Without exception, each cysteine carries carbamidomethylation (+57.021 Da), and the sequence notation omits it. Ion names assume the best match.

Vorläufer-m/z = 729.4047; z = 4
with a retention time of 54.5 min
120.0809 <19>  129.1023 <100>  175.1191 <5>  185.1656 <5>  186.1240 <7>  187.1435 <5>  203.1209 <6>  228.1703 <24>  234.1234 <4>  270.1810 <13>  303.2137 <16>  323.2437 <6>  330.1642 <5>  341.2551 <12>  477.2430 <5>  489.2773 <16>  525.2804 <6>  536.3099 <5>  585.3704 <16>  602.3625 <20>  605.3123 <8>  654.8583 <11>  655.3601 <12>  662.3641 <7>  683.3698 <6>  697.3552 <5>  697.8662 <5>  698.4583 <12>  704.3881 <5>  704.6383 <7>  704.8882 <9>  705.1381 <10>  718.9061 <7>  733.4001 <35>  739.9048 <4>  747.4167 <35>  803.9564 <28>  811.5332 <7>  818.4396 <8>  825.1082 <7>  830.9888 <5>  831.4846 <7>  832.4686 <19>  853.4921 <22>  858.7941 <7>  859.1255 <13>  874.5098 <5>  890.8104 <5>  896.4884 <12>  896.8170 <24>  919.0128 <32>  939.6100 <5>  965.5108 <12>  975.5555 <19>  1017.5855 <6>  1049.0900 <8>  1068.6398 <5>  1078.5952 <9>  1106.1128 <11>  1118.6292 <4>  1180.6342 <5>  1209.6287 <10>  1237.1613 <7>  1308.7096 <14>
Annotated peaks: y2 +RK at 303.2137 | y4 +AD at 489.2773 | y5 +L at 602.3625 | y6 +M at 733.4001 | y7 +V at 832.4686 | y9 +GK at 1017.5855 | y13++ at 718.9061 | y14++ +G at 747.4167 | y16++ +VL at 853.4921 | y17++ +M at 919.0128 | y18++ +L at 975.5555 | y19++ +F at 1049.0900 | y20++ +N at 1106.1128 | y22++ +DF at 1237.1613 | y22+++ at 825.1082 | y23+++ +T at 858.7941 | y24+++ +L at 896.4884 | y25++++ +K at 704.6383 | b2 +VK at 228.1703 | b3 +L at 341.2551 | b7 at 818.4396 | b8 +F at 965.5108 | b9 +L at 1078.5952 | b10 +M at 1209.6287 | b11 +V at 1308.7096 | b11++ at 654.8583 | b13++ +LG at 739.9048 | b14++ +K at 803.9564 | b14+++ at 536.3099 | y1-H2O at 129.1023 | b3-H2O at 323.2437 | int GK at 186.1240 | int VLG at 270.1810 | int LTD at 330.1642 | immonium F at 120.0809 | b11++ isotope at 655.3601 | y25++++ isotope at 704.8882 | y25++++ 2nd isotope at 705.1381 | y23+++ isotope at 859.1255 | y24+++ isotope at 896.8170
Best candidate: VKLTDFNFLMVLGKGSFGKVMLADRK
Est. probability: 99%
Mods: none | Chemical formula: C134H220N34O34S2 | Precursor mass error: -2.6 ppm | Intensity explained: 81%

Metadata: The sample under study is from Homo sapiens. Proteins were cut into peptides with trypsin. The spectra were recorded with HCD fragmentation.